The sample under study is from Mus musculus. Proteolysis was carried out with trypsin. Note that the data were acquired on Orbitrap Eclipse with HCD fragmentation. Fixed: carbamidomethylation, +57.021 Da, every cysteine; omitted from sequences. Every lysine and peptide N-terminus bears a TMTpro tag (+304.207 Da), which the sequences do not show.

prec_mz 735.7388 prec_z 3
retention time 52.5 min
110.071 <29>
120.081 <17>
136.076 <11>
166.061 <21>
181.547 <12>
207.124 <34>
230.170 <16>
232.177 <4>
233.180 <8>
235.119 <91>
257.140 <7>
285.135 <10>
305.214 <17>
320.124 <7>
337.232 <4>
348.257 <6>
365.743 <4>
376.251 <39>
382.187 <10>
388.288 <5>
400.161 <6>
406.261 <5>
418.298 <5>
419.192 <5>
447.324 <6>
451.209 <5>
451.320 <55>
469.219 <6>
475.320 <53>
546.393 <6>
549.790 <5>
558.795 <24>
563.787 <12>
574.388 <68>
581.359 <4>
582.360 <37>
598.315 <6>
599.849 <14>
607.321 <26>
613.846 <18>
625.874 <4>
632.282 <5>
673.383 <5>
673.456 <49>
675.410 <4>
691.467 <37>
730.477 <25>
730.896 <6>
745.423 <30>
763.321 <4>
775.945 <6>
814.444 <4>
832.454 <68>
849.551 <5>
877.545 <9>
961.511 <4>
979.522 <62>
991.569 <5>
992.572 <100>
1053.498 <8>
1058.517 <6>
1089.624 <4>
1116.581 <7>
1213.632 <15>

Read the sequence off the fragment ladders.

The precursor sits at m/z 735.7388 with charge 3+, so the neutral mass is 2204.195 Da.

y series from the C-terminal end, starting value H2O + H+ (19.018):
y1 451.320: +432.302 = K(+304.21)
y2 582.360: +131.040 = M
y3 745.423: +163.063 = Y
y4 832.454: +87.031 = S
y5 979.522: +147.068 = F
y6 1116.581: +137.059 = H
y7 1213.632: +97.051 = P
Last y ion to whole peptide (MH+): 991.57 = unidentified residues

The b series goes from the N-terminus, and its starting value is a proton (1.007):
b1 376.251: +375.244 = A with the terminal +304.21
b2 475.320: +99.069 = V
b3 574.388: +99.068 = V
b4 673.456: +99.068 = V
b5 730.477: +57.021 = G
b6 877.545: +147.068 = F
b7 992.572: +115.027 = D
b8 1089.624: +97.052 = P

The peptide matched here is AVVVGFDPHFSYMK; its mass is calculated as 2204.195 Da.

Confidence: 99%
Annotation: y1+ (451.320) | y2+ (582.360) | y3+ (745.423) | y4+ (832.454) | y5+ (979.522) | y6+ (1116.581) | y6++ (558.795) | y7+ (1213.632) | y7++ (607.321) | b1+ (376.251) | b2+ (475.320) | b3+ (574.388) | b4+ (673.456) | b5+ (730.477) | b6+ (877.545) | b7+ (992.572) | b8+ (1089.624) | b9++ (613.846) | b11++ (730.896) | y4-H2O+ (814.444) | y5-H2O+ (961.511) | y6-H2O++ (549.790) | y7-H2O++ (598.315) | a1+ (348.257) | a2+ (447.324) | a3+ (546.393) | a6+ (849.551) | int(PH-CO) (207.124) | int(PH) (235.119) | int(HF-CO) (257.140) | int(HF) (285.135) | int(GFD) (320.124) | int(PHF) (382.187) | int(VGFD) (419.192) | int(PHFS) (469.219) | int(PHFSY) (632.282) | int(PHFSYM) (763.321) | immonium H (110.071) | immonium F (120.081) | immonium Y (136.076) | tag ion (305.214)